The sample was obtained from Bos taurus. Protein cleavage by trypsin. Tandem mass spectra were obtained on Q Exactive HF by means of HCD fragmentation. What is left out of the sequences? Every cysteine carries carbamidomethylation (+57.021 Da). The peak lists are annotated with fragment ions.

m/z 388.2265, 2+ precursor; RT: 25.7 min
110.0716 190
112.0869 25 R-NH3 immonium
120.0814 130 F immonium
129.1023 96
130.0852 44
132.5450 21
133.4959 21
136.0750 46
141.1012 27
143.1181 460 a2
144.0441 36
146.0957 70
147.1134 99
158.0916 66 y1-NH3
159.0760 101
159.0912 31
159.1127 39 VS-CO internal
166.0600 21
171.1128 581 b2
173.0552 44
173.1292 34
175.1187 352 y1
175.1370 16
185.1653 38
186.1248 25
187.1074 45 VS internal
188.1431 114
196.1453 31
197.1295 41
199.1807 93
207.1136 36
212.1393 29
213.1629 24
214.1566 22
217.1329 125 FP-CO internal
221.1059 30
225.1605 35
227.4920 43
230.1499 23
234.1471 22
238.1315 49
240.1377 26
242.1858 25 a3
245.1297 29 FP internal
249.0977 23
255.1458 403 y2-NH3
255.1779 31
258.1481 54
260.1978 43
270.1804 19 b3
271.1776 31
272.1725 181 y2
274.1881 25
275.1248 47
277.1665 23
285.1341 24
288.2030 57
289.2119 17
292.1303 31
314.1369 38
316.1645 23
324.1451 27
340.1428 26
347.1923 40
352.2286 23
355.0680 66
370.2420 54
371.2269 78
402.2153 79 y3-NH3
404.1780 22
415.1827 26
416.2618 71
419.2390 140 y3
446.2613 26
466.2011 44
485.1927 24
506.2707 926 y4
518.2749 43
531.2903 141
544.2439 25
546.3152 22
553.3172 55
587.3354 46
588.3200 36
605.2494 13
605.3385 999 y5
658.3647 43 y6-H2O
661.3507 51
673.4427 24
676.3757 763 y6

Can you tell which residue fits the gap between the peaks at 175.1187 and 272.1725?
The separation is 97.0538, consistent with proline (P) at residue mass 97.0528.

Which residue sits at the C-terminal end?
Arginine, R.

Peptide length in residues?
Peptide length = 7 residues.

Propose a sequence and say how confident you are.
1) VAVSFPR [near certain]

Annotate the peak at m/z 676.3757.
The annotation at m/z 676.3757 is y6, which stands for the last 6 residues (AVSFPR), charge 1+.